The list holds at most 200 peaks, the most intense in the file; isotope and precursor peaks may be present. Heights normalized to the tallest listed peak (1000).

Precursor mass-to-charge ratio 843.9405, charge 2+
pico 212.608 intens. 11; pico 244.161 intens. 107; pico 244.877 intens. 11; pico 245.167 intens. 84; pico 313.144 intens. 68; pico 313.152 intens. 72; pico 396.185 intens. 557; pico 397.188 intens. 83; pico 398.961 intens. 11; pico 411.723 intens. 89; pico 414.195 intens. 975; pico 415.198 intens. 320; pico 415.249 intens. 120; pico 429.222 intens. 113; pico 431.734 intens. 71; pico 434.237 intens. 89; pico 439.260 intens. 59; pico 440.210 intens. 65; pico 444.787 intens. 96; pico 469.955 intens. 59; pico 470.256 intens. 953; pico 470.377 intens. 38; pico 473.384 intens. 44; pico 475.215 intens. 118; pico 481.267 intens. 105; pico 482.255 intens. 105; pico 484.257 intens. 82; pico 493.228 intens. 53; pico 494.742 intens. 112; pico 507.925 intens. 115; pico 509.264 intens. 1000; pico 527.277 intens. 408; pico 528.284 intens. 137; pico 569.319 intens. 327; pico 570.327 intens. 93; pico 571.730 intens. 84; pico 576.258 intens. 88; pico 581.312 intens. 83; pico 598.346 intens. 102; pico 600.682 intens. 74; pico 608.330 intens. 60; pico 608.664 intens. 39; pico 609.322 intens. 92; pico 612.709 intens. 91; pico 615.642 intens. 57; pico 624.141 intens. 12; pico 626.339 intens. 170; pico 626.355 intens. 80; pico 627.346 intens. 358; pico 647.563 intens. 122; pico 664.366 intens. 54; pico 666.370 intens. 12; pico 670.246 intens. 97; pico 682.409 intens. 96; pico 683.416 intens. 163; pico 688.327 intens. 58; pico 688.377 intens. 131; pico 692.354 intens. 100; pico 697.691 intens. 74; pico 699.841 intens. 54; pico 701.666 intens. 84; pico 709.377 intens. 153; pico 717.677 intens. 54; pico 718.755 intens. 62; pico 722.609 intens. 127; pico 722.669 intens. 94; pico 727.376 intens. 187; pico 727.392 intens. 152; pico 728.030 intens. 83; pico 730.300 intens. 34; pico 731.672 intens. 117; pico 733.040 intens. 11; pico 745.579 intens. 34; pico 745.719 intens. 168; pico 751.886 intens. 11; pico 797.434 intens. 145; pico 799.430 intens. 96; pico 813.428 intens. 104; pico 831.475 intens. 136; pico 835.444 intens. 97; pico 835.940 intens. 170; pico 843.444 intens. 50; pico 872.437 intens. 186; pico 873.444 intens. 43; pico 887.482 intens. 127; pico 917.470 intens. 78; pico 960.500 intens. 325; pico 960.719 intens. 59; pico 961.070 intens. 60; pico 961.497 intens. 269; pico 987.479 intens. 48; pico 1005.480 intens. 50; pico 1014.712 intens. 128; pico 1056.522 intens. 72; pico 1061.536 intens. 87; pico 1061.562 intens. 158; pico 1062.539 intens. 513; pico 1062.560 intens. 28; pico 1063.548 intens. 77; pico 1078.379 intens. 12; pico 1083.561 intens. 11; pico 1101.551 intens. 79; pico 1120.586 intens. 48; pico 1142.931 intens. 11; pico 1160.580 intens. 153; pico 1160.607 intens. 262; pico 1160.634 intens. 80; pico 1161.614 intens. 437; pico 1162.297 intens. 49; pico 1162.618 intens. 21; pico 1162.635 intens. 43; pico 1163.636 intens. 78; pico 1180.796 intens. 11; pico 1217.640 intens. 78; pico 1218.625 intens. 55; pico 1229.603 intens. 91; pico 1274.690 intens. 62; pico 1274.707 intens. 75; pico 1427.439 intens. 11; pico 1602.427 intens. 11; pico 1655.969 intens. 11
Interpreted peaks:
* 244.16 = y2
* 313.15 = b3
* 396.19 = b4-H2O
* 397.19 = b4-H2O 13C
* 414.20 = b4
* 415.20 = b4 13C
* 415.25 = int(TLVT)
* 470.26 = y4
* 493.23 = int(TYDL)
* 509.26 = b5-H2O
* 527.28 = b5
* 528.28 = b5 13C
* 569.32 = y5
* 570.33 = y5 13C
* 598.35 = a6
* 608.33 = b6-H2O
* 609.32 = b6-NH3
* 626.36 = b6
* 682.41 = y6
* 709.38 = b7-H2O
* 727.39 = b7
* 797.43 = y7
* 835.44 = precursor-NH3^2
* 835.94 = precursor-NH3^2 13C
* 872.44 = b8-H2O
* 873.44 = b8-H2O 13C
* 960.50 = y8
* 961.50 = y8 13C
* 987.48 = b9-H2O
* 1005.48 = b9
* 1061.56 = y9
* 1062.56 = y9 13C
* 1101.55 = b10-NH3
* 1160.61 = y10
* 1217.64 = b11
ID: (fo)-GINTLVTYDLVPEPK
Assignment confidence: 0.90
Lower-ranked matches: none
Backbone bonds with an ion: 10 of 14; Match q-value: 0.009; Observed mass: 1685.866 Da

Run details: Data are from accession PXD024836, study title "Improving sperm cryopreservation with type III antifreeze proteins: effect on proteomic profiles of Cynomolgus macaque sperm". Sample details: organism: Macaca fascicularis; material: sperm. The digestion used trypsin. For these measurements the instrument was timsTOF Pro.